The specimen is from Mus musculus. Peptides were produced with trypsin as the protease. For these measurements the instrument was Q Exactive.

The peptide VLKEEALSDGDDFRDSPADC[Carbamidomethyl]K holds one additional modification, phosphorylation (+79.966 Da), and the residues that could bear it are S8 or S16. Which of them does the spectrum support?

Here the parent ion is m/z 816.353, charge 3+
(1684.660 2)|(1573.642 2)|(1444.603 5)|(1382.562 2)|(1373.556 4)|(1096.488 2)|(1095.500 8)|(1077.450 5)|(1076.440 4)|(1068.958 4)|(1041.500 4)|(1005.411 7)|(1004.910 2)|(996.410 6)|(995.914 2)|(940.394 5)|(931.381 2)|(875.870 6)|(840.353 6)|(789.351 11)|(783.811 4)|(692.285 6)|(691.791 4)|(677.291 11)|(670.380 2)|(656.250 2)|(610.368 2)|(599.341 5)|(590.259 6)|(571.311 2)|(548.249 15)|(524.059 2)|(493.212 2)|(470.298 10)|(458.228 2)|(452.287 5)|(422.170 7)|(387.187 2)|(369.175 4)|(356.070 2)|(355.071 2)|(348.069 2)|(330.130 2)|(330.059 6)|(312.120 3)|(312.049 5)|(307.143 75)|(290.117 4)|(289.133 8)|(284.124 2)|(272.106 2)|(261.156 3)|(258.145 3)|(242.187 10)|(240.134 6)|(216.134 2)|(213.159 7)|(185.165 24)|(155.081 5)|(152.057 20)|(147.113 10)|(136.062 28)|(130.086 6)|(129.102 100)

Take y9++ at 548.249, y6 at 677.291 and y9 at 1095.500: this evidence fits S8 and not S16. With the modification at S8, the peptide reads VLKEEALS[Phospho]DGDDFRDSPADC[Carbamidomethyl]K.

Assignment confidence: 0.99
Marked peaks:
- y1-H2O, 129.10
- y1-NH3, 130.09
- y1, 147.11
- a2, 185.17
- b2, 213.16
- internal KE-H2O, 240.13
- internal LK, 242.19
- internal KE, 258.15
- internal PAD, 284.12
- y2-H2O, 289.13
- y2-NH3, 290.12
- y2, 307.14
- internal EEA-H2O, 312.12
- internal EEA, 330.13
- internal KEE-H2O, 369.18
- internal KEE, 387.19
- y3, 422.17
- b4-H2O, 452.29
- internal KEEA, 458.23
- b4, 470.30
- y4, 493.21
- y9++, 548.25
- y5, 590.26
- b5, 599.34
- b6, 670.38
- y6, 677.29
- y12++, 691.79
- y14-H3PO4++, 783.81
- y15-H3PO4++, 840.35
- y16-H3PO4++, 875.87
- y8-NH3, 931.38
- y17-H3PO4++, 940.39
- y18-H3PO4++, 1004.91
- y19-H3PO4++, 1068.96
- y9, 1095.50
- y12, 1382.56